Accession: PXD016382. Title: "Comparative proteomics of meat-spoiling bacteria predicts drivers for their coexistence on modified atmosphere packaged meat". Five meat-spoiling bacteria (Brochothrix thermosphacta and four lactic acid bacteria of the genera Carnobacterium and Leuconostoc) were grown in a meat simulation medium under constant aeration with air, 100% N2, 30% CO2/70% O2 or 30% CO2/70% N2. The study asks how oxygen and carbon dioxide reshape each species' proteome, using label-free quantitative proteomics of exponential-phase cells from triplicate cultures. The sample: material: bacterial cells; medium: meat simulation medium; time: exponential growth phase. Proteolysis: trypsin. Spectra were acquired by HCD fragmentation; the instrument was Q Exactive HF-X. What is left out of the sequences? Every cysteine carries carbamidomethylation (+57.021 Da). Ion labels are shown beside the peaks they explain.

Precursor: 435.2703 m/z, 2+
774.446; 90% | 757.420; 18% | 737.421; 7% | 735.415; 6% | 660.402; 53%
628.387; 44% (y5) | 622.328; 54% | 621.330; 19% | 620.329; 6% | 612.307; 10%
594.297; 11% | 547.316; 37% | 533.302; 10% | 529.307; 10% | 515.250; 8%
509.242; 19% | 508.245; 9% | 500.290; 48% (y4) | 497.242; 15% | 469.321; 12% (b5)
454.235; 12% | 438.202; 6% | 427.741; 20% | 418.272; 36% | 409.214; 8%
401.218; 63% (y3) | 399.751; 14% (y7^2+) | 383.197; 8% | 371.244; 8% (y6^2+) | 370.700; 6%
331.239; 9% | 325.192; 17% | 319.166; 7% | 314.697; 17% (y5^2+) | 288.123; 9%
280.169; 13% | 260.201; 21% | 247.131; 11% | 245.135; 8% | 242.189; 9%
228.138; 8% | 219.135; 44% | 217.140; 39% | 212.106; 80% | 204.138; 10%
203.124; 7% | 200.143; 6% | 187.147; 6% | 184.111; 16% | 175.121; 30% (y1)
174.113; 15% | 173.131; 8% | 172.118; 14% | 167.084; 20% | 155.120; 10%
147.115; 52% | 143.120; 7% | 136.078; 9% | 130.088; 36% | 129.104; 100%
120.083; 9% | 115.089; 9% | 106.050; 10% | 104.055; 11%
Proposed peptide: AGIKVPER, near certain, 98%
Mass error: +14.9 ppm
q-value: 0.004